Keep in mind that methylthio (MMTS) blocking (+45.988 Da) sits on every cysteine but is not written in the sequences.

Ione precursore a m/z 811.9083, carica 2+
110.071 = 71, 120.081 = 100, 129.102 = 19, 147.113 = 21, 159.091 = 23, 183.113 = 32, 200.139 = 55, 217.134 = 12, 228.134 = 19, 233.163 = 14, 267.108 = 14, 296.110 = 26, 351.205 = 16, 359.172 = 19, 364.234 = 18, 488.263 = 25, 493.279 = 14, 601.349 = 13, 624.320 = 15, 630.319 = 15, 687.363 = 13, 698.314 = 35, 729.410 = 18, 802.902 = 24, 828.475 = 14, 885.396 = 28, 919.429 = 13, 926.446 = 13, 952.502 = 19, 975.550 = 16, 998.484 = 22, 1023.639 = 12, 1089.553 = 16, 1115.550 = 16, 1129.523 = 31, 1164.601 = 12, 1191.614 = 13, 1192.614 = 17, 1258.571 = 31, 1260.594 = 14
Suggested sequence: EGVTFHFTPVLVCK
How sure: fairly high
Calculated monoisotopic mass: 1621.7997 Da
Precursor error: +1.5 ppm
Intensity explained: 37%
Bonds covered: 6 of 13
From protein: ADP-dependent glucokinase (Adpgk, G3V784)
Protein positions: 458-471
Protein's organism: Rattus norvegicus
Precursor neutral mass: 1621.802 Da
Order not shown by the fragments: E1-F5, F7-T8, P9-V10, L11-V12
Annotated peaks:
110.071 = 71 "imm. H", 120.081 = 100 "imm. F", 129.102 = 19 "y1-H2O", 147.113 = 21 "y1", 159.091 = 23 "?", 183.113 = 32 "?", 200.139 = 55 "?", 217.134 = 12 "?", 228.134 = 19 "?", 233.163 = 14 "?", 267.108 = 14 "?", 296.110 = 26 "y2", 351.205 = 16 "?", 359.172 = 19 "?", 364.234 = 18 "?", 488.263 = 25 "?", 493.279 = 14 "?", 601.349 = 13 "?", 624.320 = 15 "?", 630.319 = 15 "?", 687.363 = 13 "y6-NH3", 698.314 = 35 "?", 729.410 = 18 "?", 802.902 = 24 "precursor-H2O^2", 828.475 = 14 "?", 885.396 = 28 "?", 919.429 = 13 "b8", 926.446 = 13 "?", 952.502 = 19 "y8", 975.550 = 16 "?", 998.484 = 22 "?", 1023.639 = 12 "?", 1089.553 = 16 "y9", 1115.550 = 16 "b10", 1129.523 = 31 "?", 1164.601 = 12 "?", 1191.614 = 13 "?", 1192.614 = 17 "?", 1258.571 = 31 "?", 1260.594 = 14 "?"
Probable co-eluting peptide: LLHEMILVCDAYR, charge 2, m/z 811.40; its peaks: b3 364.234, b4 493.279, b5 624.320, y7 885.396, y8 998.484, y9 1129.523

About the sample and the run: Source species: Rattus norvegicus. Proteolysis: trypsin. Recorded with HCD fragmentation (instrument: Orbitrap Exploris 480).